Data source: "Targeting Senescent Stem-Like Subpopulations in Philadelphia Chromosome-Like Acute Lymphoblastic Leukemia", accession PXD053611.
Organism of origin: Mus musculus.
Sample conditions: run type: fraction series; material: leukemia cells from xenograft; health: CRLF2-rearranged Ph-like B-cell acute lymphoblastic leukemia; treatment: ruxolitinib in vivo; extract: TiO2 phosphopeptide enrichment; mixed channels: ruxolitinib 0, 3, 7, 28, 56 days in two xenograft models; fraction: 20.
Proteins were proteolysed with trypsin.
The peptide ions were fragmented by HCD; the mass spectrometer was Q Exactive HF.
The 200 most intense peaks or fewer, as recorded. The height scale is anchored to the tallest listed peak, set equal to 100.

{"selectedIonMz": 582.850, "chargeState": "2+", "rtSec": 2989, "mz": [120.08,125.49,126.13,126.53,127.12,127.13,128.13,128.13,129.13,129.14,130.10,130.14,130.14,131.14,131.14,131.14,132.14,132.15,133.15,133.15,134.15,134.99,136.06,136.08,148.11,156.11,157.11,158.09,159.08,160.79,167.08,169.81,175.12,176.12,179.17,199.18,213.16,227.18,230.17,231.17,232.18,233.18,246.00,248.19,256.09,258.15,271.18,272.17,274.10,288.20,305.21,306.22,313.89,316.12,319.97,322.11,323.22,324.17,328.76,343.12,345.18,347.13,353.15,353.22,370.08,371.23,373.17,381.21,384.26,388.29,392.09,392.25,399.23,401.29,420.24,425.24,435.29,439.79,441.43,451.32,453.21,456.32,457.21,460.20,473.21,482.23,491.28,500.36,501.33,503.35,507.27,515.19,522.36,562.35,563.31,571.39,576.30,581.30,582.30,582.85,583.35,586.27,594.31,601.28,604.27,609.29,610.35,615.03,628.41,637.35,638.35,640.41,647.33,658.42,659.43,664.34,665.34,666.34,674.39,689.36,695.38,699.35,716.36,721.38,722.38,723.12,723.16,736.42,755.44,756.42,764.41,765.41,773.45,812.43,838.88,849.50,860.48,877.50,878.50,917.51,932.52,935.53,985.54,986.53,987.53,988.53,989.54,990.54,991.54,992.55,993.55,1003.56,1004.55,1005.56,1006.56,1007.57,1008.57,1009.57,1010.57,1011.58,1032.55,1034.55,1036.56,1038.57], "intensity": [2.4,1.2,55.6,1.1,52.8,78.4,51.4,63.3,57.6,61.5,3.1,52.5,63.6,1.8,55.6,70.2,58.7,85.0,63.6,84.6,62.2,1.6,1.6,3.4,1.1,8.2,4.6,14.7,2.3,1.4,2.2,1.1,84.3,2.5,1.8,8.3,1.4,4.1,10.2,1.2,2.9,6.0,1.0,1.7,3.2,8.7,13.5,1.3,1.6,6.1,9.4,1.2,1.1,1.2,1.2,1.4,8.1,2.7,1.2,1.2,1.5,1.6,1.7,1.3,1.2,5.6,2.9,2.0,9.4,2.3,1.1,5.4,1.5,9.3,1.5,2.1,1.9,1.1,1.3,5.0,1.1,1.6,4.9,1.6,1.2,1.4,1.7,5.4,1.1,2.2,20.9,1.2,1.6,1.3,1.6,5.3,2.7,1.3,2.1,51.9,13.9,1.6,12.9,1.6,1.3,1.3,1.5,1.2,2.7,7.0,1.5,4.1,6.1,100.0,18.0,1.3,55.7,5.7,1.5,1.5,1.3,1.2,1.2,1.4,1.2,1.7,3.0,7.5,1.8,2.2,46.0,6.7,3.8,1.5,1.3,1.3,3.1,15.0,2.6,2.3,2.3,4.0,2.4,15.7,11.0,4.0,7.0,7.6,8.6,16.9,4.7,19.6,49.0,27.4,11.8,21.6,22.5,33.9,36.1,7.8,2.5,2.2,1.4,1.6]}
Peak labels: y1+ = 175.12, y2+ = 288.20, y3+ = 401.29, y4+ = 500.36, y5+ = 571.39, y6+ = 658.42, y7+ = 773.45, b1+ = 392.25, b2+ = 507.27, b3+ = 594.31, b4+ = 665.34, b5+ = 764.41, b6+ = 877.50, y1-H2O+ = 157.11, y1-NH3+ = 158.09, y2-NH3+ = 271.18, y3-NH3+ = 384.26, y6-H2O+ = 640.41, y7-H2O+ = 755.44, y7-NH3+ = 756.42, b3-H2O+ = 576.30, b4-H2O+ = 647.33, a4+ = 637.35, a5+ = 736.42, a6+ = 849.50, precursor++ = 582.85, internal-SA = 159.08, internal-LL-CO = 199.18, internal-VL = 213.16, internal-LL = 227.18, internal-DSA-H2O = 256.09, internal-SAV = 258.15, internal-DSA = 274.10, internal-SAVL = 371.23, internal-DSAV = 373.17, intact tag = 305.21, reporter ion = 126.13, reporter ion = 127.12, reporter ion = 127.13, reporter ion = 128.13, reporter ion = 128.13, reporter ion = 129.13, reporter ion = 129.14, reporter ion = 130.14, reporter ion = 130.14, reporter ion = 131.14, reporter ion = 131.14, reporter ion = 131.14, reporter ion = 132.14, reporter ion = 132.15, reporter ion = 133.15, reporter ion = 133.15, reporter ion = 134.15, y1+ 13C = 176.12, intact tag 13C = 306.22, precursor++ 13C = 583.35, a4+ 13C = 638.35, y6+ 13C = 659.43, b4+ 13C = 666.34, b5+ 13C = 765.41, b6+ 13C = 878.50
Sequence: (+304.21)-SDSAVLLR (almost certain)
Cleavages seen: 7 of 7 | From protein: Integrin alpha-4 (Itga4, Q00651)